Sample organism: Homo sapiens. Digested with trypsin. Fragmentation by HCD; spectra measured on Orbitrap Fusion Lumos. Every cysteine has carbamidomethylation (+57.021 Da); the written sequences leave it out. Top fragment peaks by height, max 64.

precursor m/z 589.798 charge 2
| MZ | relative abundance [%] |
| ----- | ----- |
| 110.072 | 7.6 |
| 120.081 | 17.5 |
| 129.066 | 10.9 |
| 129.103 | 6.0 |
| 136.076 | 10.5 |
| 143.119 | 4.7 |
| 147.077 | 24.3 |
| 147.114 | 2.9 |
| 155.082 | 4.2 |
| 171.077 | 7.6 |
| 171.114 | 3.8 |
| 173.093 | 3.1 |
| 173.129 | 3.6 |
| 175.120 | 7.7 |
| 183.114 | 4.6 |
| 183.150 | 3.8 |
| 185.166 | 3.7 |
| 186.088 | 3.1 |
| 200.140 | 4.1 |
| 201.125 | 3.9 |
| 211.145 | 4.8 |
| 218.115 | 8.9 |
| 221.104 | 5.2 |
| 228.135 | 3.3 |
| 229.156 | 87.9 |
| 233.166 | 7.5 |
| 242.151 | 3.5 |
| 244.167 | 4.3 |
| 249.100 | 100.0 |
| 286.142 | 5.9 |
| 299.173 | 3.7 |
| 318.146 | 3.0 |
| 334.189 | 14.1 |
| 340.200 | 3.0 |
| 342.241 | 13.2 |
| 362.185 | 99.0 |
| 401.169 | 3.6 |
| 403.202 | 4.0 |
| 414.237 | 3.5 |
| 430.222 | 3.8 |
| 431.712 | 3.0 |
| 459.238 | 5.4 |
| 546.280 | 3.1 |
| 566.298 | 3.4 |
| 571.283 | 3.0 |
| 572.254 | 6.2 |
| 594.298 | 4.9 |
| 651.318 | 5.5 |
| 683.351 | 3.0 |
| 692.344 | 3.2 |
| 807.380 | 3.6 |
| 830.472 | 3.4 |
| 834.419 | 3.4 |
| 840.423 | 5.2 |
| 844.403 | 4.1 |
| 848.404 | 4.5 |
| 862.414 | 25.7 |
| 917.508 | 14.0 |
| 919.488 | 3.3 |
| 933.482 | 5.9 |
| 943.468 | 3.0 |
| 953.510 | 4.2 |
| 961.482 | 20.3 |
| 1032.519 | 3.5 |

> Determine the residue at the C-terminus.
Alanine, i.e. A.

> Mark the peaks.
y2-18 (129.066) | imm(Y) (136.076) | y2 (147.077) | a2 (183.150) | b2 (211.145) | y3 (218.115) | y4-18 (299.173) | a5 (566.298) | b5 (594.298) | b6 (651.318) | a9 (834.419) | b9-18 (844.403) | b9 (862.414) | a10 (933.482) | b10-18 (943.468) | b10 (961.482) | b11 (1032.519)

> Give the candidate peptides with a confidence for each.
- LPYGYGPGGVAGA, probability 0.99

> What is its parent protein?
Elastin (ELN, P15502), residues 226 to 238.

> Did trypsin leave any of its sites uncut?
Count: 0.